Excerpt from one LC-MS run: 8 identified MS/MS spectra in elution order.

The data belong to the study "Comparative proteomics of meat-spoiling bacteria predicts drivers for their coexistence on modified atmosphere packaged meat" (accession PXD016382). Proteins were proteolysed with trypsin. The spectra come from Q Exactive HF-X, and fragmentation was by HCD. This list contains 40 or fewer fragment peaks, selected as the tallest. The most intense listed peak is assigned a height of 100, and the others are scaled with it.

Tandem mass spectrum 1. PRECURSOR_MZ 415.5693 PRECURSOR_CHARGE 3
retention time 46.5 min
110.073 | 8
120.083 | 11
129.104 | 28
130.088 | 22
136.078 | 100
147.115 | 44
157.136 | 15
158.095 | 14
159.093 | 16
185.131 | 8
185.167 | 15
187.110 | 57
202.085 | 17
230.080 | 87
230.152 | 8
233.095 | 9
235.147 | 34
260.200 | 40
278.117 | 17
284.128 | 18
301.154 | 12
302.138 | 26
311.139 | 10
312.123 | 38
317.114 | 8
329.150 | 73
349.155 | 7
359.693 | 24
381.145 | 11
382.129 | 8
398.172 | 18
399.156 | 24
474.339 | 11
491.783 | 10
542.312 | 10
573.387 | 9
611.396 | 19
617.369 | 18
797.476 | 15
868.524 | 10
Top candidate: VYNAWHTLIK, firm
Monoisotopic mass: 1243.6713 Da
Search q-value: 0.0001
Measured neutral mass: 1243.686 Da
Identified fragments:
110.073 | 8 (Imm-H)
120.083 | 11 (?)
129.104 | 28 (y1-18)
130.088 | 22 (y1-17)
136.078 | 100 (Imm-Y)
147.115 | 44 (y1)
157.136 | 15 (?)
158.095 | 14 (?)
159.093 | 16 (Imm-W)
185.131 | 8 (?)
185.167 | 15 (?)
187.110 | 57 (?)
202.085 | 17 (?)
230.080 | 87 (?)
230.152 | 8 (?)
233.095 | 9 (?)
235.147 | 34 (a2)
260.200 | 40 (y2)
278.117 | 17 (?)
284.128 | 18 (?)
301.154 | 12 (?)
302.138 | 26 (?)
311.139 | 10 (?)
312.123 | 38 (?)
317.114 | 8 (?)
329.150 | 73 (?)
349.155 | 7 (internal-YNA)
359.693 | 24 (?)
381.145 | 11 (?)
382.129 | 8 (?)
398.172 | 18 (?)
399.156 | 24 (?)
474.339 | 11 (y4)
491.783 | 10 (y8(2+))
542.312 | 10 (?)
573.387 | 9 (?)
611.396 | 19 (y5)
617.369 | 18 (?)
797.476 | 15 (y6)
868.524 | 10 (?)

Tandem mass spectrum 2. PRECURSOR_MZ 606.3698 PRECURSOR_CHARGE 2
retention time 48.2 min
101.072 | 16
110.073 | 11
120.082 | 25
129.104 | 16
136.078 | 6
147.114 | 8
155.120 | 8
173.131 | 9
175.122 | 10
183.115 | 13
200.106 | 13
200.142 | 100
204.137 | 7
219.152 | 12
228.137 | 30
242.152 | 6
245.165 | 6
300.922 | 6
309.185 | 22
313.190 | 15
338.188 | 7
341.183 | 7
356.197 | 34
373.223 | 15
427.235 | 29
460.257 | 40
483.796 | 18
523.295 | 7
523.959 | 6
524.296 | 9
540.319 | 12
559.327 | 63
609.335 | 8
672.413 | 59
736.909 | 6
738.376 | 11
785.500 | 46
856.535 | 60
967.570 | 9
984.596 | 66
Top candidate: NIQALIVSPTR, firm
Monoisotopic mass: 1210.7034 Da
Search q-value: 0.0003
Measured neutral mass: 1210.725 Da
Identified fragments:
101.072 | 16 (Imm-Q)
110.073 | 11 (?)
120.082 | 25 (?)
129.104 | 16 (?)
136.078 | 6 (?)
147.114 | 8 (?)
155.120 | 8 (?)
173.131 | 9 (?)
175.122 | 10 (y1)
183.115 | 13 (?)
200.106 | 13 (internal-QA)
200.142 | 100 (a2)
204.137 | 7 (?)
219.152 | 12 (?)
228.137 | 30 (b2)
242.152 | 6 (internal-IQ)
245.165 | 6 (?)
300.922 | 6 (?)
309.185 | 22 (?)
313.190 | 15 (internal-IQA)
338.188 | 7 (b3-18)
341.183 | 7 (?)
356.197 | 34 (b3)
373.223 | 15 (y3)
427.235 | 29 (b4)
460.257 | 40 (y4)
483.796 | 18 (y9-18(2+))
523.295 | 7 (b5-17)
523.959 | 6 (?)
524.296 | 9 (?)
540.319 | 12 (b5)
559.327 | 63 (y5)
609.335 | 8 (?)
672.413 | 59 (y6)
736.909 | 6 (?)
738.376 | 11 (?)
785.500 | 46 (y7)
856.535 | 60 (y8)
967.570 | 9 (y9-17)
984.596 | 66 (y9)

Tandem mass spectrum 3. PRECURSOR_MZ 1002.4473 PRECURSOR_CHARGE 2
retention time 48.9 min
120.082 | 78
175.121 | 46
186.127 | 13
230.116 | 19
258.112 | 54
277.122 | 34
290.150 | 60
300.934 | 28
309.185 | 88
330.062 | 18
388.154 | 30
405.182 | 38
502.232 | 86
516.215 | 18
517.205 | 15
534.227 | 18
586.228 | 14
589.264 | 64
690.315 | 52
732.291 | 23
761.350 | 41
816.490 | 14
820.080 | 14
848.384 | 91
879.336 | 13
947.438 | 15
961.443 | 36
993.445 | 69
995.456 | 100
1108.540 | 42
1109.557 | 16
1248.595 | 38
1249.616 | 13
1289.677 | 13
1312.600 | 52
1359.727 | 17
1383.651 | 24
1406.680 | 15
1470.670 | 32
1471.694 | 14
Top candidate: QEFESAGM(+15.99)IFSATSPDDR, firm
Monoisotopic mass: 2002.8578 Da
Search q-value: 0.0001
Measured neutral mass: 2002.880 Da
Identified fragments:
120.082 | 78 (Imm-F)
175.121 | 46 (y1)
186.127 | 13 (?)
230.116 | 19 (a2)
258.112 | 54 (b2)
277.122 | 34 (internal-EF)
290.150 | 60 (y2)
300.934 | 28 (?)
309.185 | 88 (?)
330.062 | 18 (?)
388.154 | 30 (b3-17)
405.182 | 38 (b3)
502.232 | 86 (y4)
516.215 | 18 (b4-18)
517.205 | 15 (?)
534.227 | 18 (b4)
586.228 | 14 (?)
589.264 | 64 (y5)
690.315 | 52 (y6)
732.291 | 23 (b7-17)
761.350 | 41 (y7)
816.490 | 14 (?)
820.080 | 14 (?)
848.384 | 91 (y8)
879.336 | 13 (b8-17)
947.438 | 15 (?)
961.443 | 36 (?)
993.445 | 69 (precursor-18(2+))
995.456 | 100 (y9)
1108.540 | 42 (y10)
1109.557 | 16 (?)
1248.595 | 38 (y12-64)
1249.616 | 13 (?)
1289.677 | 13 (?)
1312.600 | 52 (y12)
1359.727 | 17 (?)
1383.651 | 24 (y13)
1406.680 | 15 (y14-64)
1470.670 | 32 (y14)
1471.694 | 14 (?)

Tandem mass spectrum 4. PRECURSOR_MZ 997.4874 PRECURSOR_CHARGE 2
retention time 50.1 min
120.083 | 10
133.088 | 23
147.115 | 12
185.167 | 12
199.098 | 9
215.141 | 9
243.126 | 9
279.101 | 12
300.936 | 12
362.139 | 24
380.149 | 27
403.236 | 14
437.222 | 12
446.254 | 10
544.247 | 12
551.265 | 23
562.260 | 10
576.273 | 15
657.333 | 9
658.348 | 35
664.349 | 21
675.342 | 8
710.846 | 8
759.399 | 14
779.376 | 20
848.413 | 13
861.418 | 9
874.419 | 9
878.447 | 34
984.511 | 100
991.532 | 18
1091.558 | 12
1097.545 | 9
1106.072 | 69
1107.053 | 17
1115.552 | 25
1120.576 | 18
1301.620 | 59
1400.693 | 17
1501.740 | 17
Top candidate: YDTITVGEMPGATPDDAIK, firm
Monoisotopic mass: 1992.9350 Da
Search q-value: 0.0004
Measured neutral mass: 1992.960 Da
Identified fragments:
120.083 | 10 (?)
133.088 | 23 (?)
147.115 | 12 (y1)
185.167 | 12 (?)
199.098 | 9 (?)
215.141 | 9 (internal-TI)
243.126 | 9 (?)
279.101 | 12 (b2)
300.936 | 12 (?)
362.139 | 24 (b3-18)
380.149 | 27 (b3)
403.236 | 14 (?)
437.222 | 12 (?)
446.254 | 10 (?)
544.247 | 12 (?)
551.265 | 23 (?)
562.260 | 10 (?)
576.273 | 15 (b5-18)
657.333 | 9 (?)
658.348 | 35 (y6)
664.349 | 21 (?)
675.342 | 8 (b6-18)
710.846 | 8 (?)
759.399 | 14 (y7)
779.376 | 20 (?)
848.413 | 13 (?)
861.418 | 9 (b8-18)
874.419 | 9 (?)
878.447 | 34 (?)
984.511 | 100 (y10)
991.532 | 18 (?)
1091.558 | 12 (?)
1097.545 | 9 (y11-18)
1106.072 | 69 (?)
1107.053 | 17 (?)
1115.552 | 25 (y11)
1120.576 | 18 (?)
1301.620 | 59 (y13)
1400.693 | 17 (y14)
1501.740 | 17 (y15)

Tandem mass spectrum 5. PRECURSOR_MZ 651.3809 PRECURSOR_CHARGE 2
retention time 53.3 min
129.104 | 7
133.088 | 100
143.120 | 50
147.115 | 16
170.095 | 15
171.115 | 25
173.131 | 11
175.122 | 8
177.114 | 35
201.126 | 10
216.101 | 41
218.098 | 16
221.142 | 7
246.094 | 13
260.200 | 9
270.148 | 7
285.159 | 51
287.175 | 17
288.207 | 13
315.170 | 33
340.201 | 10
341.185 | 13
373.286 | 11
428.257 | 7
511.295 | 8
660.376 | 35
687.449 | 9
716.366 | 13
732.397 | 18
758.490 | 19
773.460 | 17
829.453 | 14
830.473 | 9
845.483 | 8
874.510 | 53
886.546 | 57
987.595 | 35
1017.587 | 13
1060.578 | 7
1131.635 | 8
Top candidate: SGAVITIGEVSLR, firm
Monoisotopic mass: 1300.7351 Da
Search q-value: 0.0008
Measured neutral mass: 1300.747 Da
Identified fragments:
129.104 | 7 (?)
133.088 | 100 (?)
143.120 | 50 (?)
147.115 | 16 (?)
170.095 | 15 (?)
171.115 | 25 (?)
173.131 | 11 (?)
175.122 | 8 (y1)
177.114 | 35 (?)
201.126 | 10 (?)
216.101 | 41 (b3)
218.098 | 16 (?)
221.142 | 7 (?)
246.094 | 13 (?)
260.200 | 9 (?)
270.148 | 7 (?)
285.159 | 51 (?)
287.175 | 17 (a4)
288.207 | 13 (y2)
315.170 | 33 (b4)
340.201 | 10 (?)
341.185 | 13 (?)
373.286 | 11 (?)
428.257 | 7 (b5)
511.295 | 8 (b6-18)
660.376 | 35 (y6)
687.449 | 9 (?)
716.366 | 13 (?)
732.397 | 18 (?)
758.490 | 19 (?)
773.460 | 17 (y7)
829.453 | 14 (?)
830.473 | 9 (?)
845.483 | 8 (?)
874.510 | 53 (y8)
886.546 | 57 (?)
987.595 | 35 (y9)
1017.587 | 13 (?)
1060.578 | 7 (?)
1131.635 | 8 (?)
Probable second peptide in the scan: GINMGAANSILIK, charge 2, m/z 651.37; its peaks: y1 (147.12); b2 (171.12); y2 (260.20); b3 (285.16); y3 (373.29); y6 (687.45); y7 (758.49); y9 (886.55); y10 (1017.59); y11 (1131.64)

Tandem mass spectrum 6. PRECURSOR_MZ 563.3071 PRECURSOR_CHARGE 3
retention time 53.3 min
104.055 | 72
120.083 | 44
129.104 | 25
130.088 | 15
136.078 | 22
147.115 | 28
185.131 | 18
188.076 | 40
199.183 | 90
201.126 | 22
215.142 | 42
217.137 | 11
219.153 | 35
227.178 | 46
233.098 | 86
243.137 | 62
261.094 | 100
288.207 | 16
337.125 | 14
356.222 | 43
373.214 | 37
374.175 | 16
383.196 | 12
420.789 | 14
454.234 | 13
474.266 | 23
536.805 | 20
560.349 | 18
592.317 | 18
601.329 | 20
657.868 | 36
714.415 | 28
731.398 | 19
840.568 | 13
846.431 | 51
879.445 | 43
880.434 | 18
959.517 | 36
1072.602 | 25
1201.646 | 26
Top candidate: MEIIELIDEKTPEK, firm
Monoisotopic mass: 1686.8750 Da
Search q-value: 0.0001
Measured neutral mass: 1686.899 Da
Identified fragments:
104.055 | 72 (Imm-M)
120.083 | 44 (?)
129.104 | 25 (y1-18)
130.088 | 15 (y1-17)
136.078 | 22 (?)
147.115 | 28 (y1)
185.131 | 18 (?)
188.076 | 40 (?)
199.183 | 90 (internal-II-28)
201.126 | 22 (?)
215.142 | 42 (internal-EI-28)
217.137 | 11 (?)
219.153 | 35 (?)
227.178 | 46 (internal-II)
233.098 | 86 (a2)
243.137 | 62 (internal-EI)
261.094 | 100 (b2)
288.207 | 16 (?)
337.125 | 14 (?)
356.222 | 43 (internal-EII)
373.214 | 37 (y3)
374.175 | 16 (b3)
383.196 | 12 (?)
420.789 | 14 (?)
454.234 | 13 (?)
474.266 | 23 (y4)
536.805 | 20 (y9(2+))
560.349 | 18 (?)
592.317 | 18 (y10-18(2+))
601.329 | 20 (y10(2+))
657.868 | 36 (y11(2+))
714.415 | 28 (y12(2+))
731.398 | 19 (y6)
840.568 | 13 (?)
846.431 | 51 (y7)
879.445 | 43 (?)
880.434 | 18 (?)
959.517 | 36 (y8)
1072.602 | 25 (y9)
1201.646 | 26 (y10)

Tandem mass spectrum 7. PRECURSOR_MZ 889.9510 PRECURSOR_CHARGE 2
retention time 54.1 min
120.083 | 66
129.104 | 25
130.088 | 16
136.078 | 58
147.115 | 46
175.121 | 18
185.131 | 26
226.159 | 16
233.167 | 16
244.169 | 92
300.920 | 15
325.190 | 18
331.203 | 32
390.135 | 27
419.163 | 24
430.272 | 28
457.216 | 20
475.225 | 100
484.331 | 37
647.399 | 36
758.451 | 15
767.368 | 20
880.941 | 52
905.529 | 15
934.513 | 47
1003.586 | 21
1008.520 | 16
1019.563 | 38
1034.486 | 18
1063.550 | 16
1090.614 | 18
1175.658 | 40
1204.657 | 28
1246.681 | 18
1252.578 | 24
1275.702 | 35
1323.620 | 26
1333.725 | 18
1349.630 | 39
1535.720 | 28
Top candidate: LAASLADELQFDETQK, good
Monoisotopic mass: 1777.8734 Da
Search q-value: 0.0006
Measured neutral mass: 1777.887 Da
Identified fragments:
120.083 | 66 (Imm-F)
129.104 | 25 (y1-18)
130.088 | 16 (y1-17)
136.078 | 58 (?)
147.115 | 46 (y1)
175.121 | 18 (?)
185.131 | 26 (b2)
226.159 | 16 (?)
233.167 | 16 (?)
244.169 | 92 (?)
300.920 | 15 (?)
325.190 | 18 (b4-18)
331.203 | 32 (?)
390.135 | 27 (?)
419.163 | 24 (?)
430.272 | 28 (?)
457.216 | 20 (?)
475.225 | 100 (?)
484.331 | 37 (?)
647.399 | 36 (?)
758.451 | 15 (?)
767.368 | 20 (y6)
880.941 | 52 (precursor-18(2+))
905.529 | 15 (?)
934.513 | 47 (?)
1003.586 | 21 (?)
1008.520 | 16 (y8)
1019.563 | 38 (?)
1034.486 | 18 (?)
1063.550 | 16 (?)
1090.614 | 18 (?)
1175.658 | 40 (?)
1204.657 | 28 (?)
1246.681 | 18 (?)
1252.578 | 24 (y10)
1275.702 | 35 (?)
1323.620 | 26 (y11)
1333.725 | 18 (?)
1349.630 | 39 (?)
1535.720 | 28 (?)

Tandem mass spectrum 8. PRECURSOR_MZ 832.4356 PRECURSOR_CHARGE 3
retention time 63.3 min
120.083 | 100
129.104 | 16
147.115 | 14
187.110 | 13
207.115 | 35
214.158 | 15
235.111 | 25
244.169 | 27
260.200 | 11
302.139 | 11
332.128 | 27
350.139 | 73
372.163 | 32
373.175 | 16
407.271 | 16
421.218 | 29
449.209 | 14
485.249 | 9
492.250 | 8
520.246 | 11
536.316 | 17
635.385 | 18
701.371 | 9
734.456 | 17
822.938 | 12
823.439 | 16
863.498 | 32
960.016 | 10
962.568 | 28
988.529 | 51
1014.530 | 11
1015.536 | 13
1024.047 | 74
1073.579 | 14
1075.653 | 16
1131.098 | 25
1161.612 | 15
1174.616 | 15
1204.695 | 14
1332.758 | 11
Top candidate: FSDVAGAEEEKQELVEVVEFLK, firm
Monoisotopic mass: 2494.2479 Da
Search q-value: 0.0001
Measured neutral mass: 2494.285 Da
Identified fragments:
120.083 | 100 (Imm-F)
129.104 | 16 (y1-18)
147.115 | 14 (y1)
187.110 | 13 (?)
207.115 | 35 (a2)
214.158 | 15 (?)
235.111 | 25 (b2)
244.169 | 27 (?)
260.200 | 11 (y2)
302.139 | 11 (internal-SDV)
332.128 | 27 (b3-18)
350.139 | 73 (b3)
372.163 | 32 (?)
373.175 | 16 (internal-SDVA)
407.271 | 16 (y3)
421.218 | 29 (?)
449.209 | 14 (b4)
485.249 | 9 (?)
492.250 | 8 (a5)
520.246 | 11 (b5)
536.316 | 17 (y4)
635.385 | 18 (y5)
701.371 | 9 (?)
734.456 | 17 (y6)
822.938 | 12 (?)
823.439 | 16 (?)
863.498 | 32 (y7)
960.016 | 10 (y16(2+))
962.568 | 28 (y8)
988.529 | 51 (y17(2+))
1014.530 | 11 (?)
1015.536 | 13 (y18-17(2+))
1024.047 | 74 (y18(2+))
1073.579 | 14 (y19(2+))
1075.653 | 16 (y9)
1131.098 | 25 (y20(2+))
1161.612 | 15 (?)
1174.616 | 15 (y21(2+))
1204.695 | 14 (y10)
1332.758 | 11 (y11)